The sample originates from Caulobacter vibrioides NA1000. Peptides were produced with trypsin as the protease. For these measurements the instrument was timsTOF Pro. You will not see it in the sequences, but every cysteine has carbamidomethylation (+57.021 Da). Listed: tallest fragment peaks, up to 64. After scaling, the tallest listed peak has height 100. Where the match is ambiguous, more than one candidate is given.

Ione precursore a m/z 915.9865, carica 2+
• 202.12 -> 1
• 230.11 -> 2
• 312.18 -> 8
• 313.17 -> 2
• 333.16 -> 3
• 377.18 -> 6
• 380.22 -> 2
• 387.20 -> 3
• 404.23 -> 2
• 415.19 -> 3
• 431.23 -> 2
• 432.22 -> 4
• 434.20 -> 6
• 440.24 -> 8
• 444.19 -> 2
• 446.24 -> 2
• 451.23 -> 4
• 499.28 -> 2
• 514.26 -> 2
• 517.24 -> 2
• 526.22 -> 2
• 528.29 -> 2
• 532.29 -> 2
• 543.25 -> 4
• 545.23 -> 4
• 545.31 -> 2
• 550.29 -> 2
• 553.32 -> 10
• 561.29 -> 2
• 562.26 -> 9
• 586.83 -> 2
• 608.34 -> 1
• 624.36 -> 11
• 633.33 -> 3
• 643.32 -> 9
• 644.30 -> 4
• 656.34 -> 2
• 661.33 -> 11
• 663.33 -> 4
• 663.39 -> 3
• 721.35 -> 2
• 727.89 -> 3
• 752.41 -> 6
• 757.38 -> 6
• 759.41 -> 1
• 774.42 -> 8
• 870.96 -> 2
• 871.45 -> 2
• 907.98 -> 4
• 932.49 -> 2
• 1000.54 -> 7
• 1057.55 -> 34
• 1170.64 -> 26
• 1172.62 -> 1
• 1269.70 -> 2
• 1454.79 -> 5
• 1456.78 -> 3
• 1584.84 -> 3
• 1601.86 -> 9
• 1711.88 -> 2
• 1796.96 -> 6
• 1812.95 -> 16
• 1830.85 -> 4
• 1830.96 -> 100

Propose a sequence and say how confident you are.
TQFGQVIGTFQALQHR
Conf.: almost certain
Other contenders: n/a

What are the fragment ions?
y2+: 312.18
y3+: 440.24
y4+: 553.32
y5+: 624.36
y6+: 752.41
y8+: 1000.54
y9+: 1057.55
y10+: 1170.64
y11+: 1269.70
y13+: 1454.79
y13++: 727.89
y14+: 1601.86
b2+: 230.11
b3+: 377.18
b4+: 434.20
b5+: 562.26
b6+: 661.33
b7+: 774.42
b9+: 932.49
y14-NH3+: 1584.84
y15-H2O+: 1711.88
b5-NH3+: 545.23
b6-H2O+: 643.32
b6-NH3+: 644.30
b7-NH3+: 757.38
a2+: 202.12
a6+: 633.33
parent+: 1830.96
internal QFG: 333.16

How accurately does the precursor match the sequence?
The theoretical value, m/z 915.9841, yields a relative error of +2.6 ppm.

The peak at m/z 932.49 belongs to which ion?
The peak at m/z 932.49 is b9+: the first 9 residues (TQFGQVIGT), charge 1+.